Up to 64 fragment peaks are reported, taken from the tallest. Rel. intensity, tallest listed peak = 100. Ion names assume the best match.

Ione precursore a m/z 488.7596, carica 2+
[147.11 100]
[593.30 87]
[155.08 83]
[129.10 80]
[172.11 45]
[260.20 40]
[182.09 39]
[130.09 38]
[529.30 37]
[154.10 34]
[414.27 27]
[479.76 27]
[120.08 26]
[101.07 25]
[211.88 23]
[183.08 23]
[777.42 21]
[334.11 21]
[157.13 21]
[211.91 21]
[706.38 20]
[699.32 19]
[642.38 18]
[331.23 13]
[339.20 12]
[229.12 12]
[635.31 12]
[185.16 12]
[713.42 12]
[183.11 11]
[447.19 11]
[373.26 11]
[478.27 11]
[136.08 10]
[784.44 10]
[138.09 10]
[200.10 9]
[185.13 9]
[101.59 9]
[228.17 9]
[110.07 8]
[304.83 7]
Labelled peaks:
mz,ion
101.07,a1
129.10,y1-H2O
130.09,y1-NH3
147.11,y1
157.13,internal-AL-CO
172.11,a2
182.09,b2-H2O
183.08,b2-NH3
185.13,internal-AL
200.10,b2
229.12,internal-LD
260.20,y2
331.23,y3
334.11,internal-DM[Oxidation]A
414.27,y4-CH4SO
447.19,internal-ALDM[Oxidation]
478.27,y4
479.76,precursor-H2O++
529.30,y5-CH4SO
593.30,y5
642.38,y6-CH4SO
699.32,b7-H2O
706.38,y6
713.42,y7-CH4SO
777.42,y7
Proposed peptide: QAALDM[Oxidation]ALK 99%
PTMs: oxidation on M6
Calculated monoisotopic mass: 975.5059 Da
Bond coverage: 7 of 8
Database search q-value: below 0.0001
Protein: Protein RecA (recA, P16971)
Position in protein: 5-13
Precursor neutral mass: 975.505 Da
Residues the ladder does not order: Q1-A2

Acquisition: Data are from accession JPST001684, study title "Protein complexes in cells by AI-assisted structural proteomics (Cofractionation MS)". The sample under study is from Bacillus subtilis subsp. subtilis str. 168. Experimental condition: strain: 168. Cleaved with trypsin. Data acquired on Q Exactive.